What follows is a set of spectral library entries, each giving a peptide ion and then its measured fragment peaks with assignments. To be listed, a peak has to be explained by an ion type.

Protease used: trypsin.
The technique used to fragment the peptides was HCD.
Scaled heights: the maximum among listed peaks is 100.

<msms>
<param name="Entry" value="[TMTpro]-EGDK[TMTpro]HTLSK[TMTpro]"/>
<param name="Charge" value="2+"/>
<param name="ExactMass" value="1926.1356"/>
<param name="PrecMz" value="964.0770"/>
<mz>305.21 406.26 434.26 451.32 538.35 570.37 588.34 606.31 638.86 651.44 661.43 695.40 738.92 747.45 752.48 871.53 889.54 955.07 1010.61 1038.61 1147.67 1175.67 1258.71 1276.72 1321.85 1361.80 1371.79 1389.80 1458.82 1476.83 1493.89</mz>
<intensity>57 10 47 65 87 12 11 100 13 53 75 14 9 38 72 14 65 81 12 48 23 60 14 30 62 9 12 33 13 20 29</intensity>
<annotation>"whole tag" "a1" "b1" "y1" "y2" "int K[TMTpro]H" "b5 2+" "b3" "b6 2+" "y3" "y6 2+" "b7 2+" "b8 2+" "y8 2+" "y4" "y5-H2O" "y5" "p-H2O 2+" "a4" "b4" "a5" "b5" "b6-H2O" "b6" "y6" "a7" "b7-H2O" "b7" "b8-H2O" "b8" "y8"</annotation>
</msms>
Match confidence: 99%

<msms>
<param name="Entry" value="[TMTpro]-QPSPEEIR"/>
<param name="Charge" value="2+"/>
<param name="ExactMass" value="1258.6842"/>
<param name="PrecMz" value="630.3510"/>
<mz>112.09 158.09 175.12 185.09 199.11 227.10 271.18 288.20 305.21 356.15 405.28 411.19 417.25 433.27 469.23 540.23 589.36 599.35 617.36 621.84 626.31 643.34 653.32 730.37 809.41 810.40 827.43 843.45 944.50 972.50</mz>
<intensity>4 10 61 4 3 14 12 100 19 24 27 6 22 95 8 13 5 6 30 4 16 15 7 5 5 16 90 12 4 22</intensity>
<annotation>"immonium R-NH3" "y1-NH3" "y1" "int PS" "int PE-CO" "int PE" "y2-NH3" "y2" "whole tag" "int PEE" "a1" "int PSPE" "y3" "b1" "int PEEI" "int PSPEE" "a3" "b3-H2O" "b3" "p-NH3 2+" "y5-NH3" "y5" "int PSPEEI" "y6" "y7-H2O" "y7-NH3" "y7" "b5" "a6" "b6"</annotation>
</msms>
Match confidence: 99%

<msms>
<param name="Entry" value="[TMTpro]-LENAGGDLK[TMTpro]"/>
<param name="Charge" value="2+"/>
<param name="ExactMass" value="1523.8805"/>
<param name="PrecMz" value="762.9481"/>
<mz>305.21 390.30 418.30 451.32 519.35 547.34 564.40 633.39 661.38 679.43 704.43 732.42 736.45 753.94 754.44 789.44 793.47 846.46 864.51 944.46 961.49 978.55 1046.58 1074.58 1089.58 1090.57 1107.60</mz>
<intensity>57 42 83 80 10 55 100 9 57 16 15 42 23 12 22 23 55 11 30 7 96 30 5 27 6 4 29</intensity>
<annotation>"whole tag" "a1" "b1" "y1" "a2" "b2" "y2" "a3" "b3" "y3" "a4" "b4" "y4" "p-H2O 2+" "p-NH3 2+" "b5" "y5" "b6" "y6" "b7-NH3" "b7" "y7" "a8" "b8" "y8-H2O" "y8-NH3" "y8"</annotation>
</msms>
Match confidence: 99%

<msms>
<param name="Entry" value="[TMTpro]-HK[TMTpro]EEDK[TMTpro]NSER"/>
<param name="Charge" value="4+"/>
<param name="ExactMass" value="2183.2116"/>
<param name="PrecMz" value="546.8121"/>
<mz>110.07 112.09 158.09 175.12 304.16 305.21 391.19 414.28 442.27 469.27 488.21 505.24 526.79 591.31 624.35 1310.65</mz>
<intensity>21 13 11 100 9 30 11 17 23 35 11 11 9 9 20 9</intensity>
<annotation>"immonium H" "immonium R-NH3" "y1-NH3" "y1" "y2" "whole tag" "y3" "a1" "b1" "y5 2+" "y4-NH3" "y4" "y6 2+" "y7 2+" "b5 2+" "y8"</annotation>
</msms>
Match confidence: 99%

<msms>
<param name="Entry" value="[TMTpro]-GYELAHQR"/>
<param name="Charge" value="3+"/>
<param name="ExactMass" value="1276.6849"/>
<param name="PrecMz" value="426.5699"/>
<mz>101.07 102.06 110.07 112.09 136.08 158.09 175.12 181.11 209.10 220.62 256.14 266.12 286.15 303.18 305.21 322.19 337.16 362.24 423.21 440.24 494.25 497.30 511.27 525.30 607.33 624.36 626.35 654.34 735.39 739.43 753.40 767.43 838.46 916.46</mz>
<intensity>7 56 55 5 60 5 46 5 21 40 11 11 20 40 5 6 8 74 15 66 11 38 90 90 4 38 28 100 7 6 15 14 5 6</intensity>
<annotation>"immonium Q" "immonium E" "immonium H" "immonium R-NH3" "immonium Y" "y1-NH3" "y1" "int AH-CO" "int AH" "y3 2+" "y4 2+" "int HQ" "y2-NH3" "y2" "whole tag" "int LAH" "int AHQ" "b1" "y3-NH3" "y3" "y4-NH3" "a2" "y4" "b2" "y5-NH3" "y5" "a3" "b3" "y6-H2O" "a4" "y6" "b4" "b5" "y7"</annotation>
</msms>
Match confidence: 99%